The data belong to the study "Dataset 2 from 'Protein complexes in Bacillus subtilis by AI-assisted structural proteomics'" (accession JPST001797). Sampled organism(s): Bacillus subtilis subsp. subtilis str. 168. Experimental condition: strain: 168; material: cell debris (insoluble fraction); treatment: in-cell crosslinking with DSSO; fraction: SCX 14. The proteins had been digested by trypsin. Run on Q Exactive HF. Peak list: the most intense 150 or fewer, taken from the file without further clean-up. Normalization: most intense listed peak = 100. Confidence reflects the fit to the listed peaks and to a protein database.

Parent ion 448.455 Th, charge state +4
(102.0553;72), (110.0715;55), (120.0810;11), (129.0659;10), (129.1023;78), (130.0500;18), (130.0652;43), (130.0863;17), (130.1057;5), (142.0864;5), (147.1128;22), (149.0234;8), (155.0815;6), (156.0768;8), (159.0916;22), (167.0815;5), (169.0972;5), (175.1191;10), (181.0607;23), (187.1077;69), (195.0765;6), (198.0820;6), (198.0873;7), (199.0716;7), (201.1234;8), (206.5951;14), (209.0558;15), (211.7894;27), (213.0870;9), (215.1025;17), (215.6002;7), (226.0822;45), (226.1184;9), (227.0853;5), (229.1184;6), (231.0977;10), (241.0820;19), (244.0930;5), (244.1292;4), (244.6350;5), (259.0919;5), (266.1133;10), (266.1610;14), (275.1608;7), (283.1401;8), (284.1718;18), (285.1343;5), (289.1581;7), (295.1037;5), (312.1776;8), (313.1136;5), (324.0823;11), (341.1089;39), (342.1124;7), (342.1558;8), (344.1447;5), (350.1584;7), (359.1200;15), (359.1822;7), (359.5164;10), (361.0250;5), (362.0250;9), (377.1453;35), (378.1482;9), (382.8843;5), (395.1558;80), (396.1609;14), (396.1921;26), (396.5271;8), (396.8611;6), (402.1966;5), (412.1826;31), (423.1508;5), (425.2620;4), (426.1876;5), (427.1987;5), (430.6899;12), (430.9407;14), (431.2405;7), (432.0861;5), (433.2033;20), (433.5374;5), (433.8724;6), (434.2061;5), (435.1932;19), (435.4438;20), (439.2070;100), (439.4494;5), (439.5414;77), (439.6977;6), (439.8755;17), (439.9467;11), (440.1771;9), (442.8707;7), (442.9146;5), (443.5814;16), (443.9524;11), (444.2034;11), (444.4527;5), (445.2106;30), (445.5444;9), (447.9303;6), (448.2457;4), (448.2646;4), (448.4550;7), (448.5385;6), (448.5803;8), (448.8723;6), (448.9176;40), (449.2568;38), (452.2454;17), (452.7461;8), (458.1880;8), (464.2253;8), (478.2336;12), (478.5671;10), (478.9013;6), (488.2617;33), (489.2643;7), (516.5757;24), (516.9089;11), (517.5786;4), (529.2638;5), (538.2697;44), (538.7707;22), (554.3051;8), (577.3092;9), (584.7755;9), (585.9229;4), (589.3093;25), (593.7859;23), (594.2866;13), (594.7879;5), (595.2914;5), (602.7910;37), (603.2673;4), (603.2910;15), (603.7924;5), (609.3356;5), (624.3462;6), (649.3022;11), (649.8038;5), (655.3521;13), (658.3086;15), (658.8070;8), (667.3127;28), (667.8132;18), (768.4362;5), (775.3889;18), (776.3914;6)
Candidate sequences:
1. ENDVEEGDKWTGFHK	99%
Calculated monoisotopic mass: 1789.7907 Da
Explained intensity: 43%
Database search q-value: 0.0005
Protein: Iron uptake system component EfeM (efeM, P39596)
Order not shown by the fragments: E1-N2, G7-D8
Interpreted peaks: 102.06 (a1); 110.07 (imm(H)); 120.08 (imm(F)); 129.10 (y1-H2O); 130.09 (y1-NH3); 147.11 (y1); 159.09 (imm(W)); 226.08 (b2-H2O); 227.09 (b2-H2O 13C); 244.09 (b2); 244.64 (y4++); 266.16 (y2-H2O); 284.17 (y2); 341.11 (b3-H2O); 342.11 (b3-H2O 13C); 342.16 (internal GFH); 344.14 (internal DVE); 359.12 (b3); 359.18 (y9+++); 402.20 (y10+++); 431.24 (y3); 440.18 (b4-H2O); 443.95 (prec-H2O++++); 444.20 (prec-NH3++++); 444.45 (prec-NH3++++ 13C); 445.21 (y11+++); 445.54 (y11+++ 13C); 448.46 (prec++++); 452.25 (y7++); 452.75 (y7++ 13C); 458.19 (b4); 478.23 (y12+++); 478.57 (y12+++ 13C); 478.90 (y12+++ 13C2); 488.26 (y4); 489.26 (y4 13C); 516.58 (y13+++); 516.91 (y13+++ 13C); 529.26 (y9-H2O++); 538.27 (y9++); 538.77 (y9++ 13C); 589.31 (y5); 593.79 (y10-H2O++); 594.29 (y10-H2O++ 13C); 594.79 (y10-H2O++ 13C2); 595.29 (y10-H2O++ 13C3); 602.79 (y10++); 603.29 (y10++ 13C); 603.79 (y10++ 13C2); 658.31 (y11-H2O++); 658.81 (y11-H2O++ 13C); 667.31 (y11++); 667.81 (y11++ 13C); 775.39 (y6); 776.39 (y6 13C)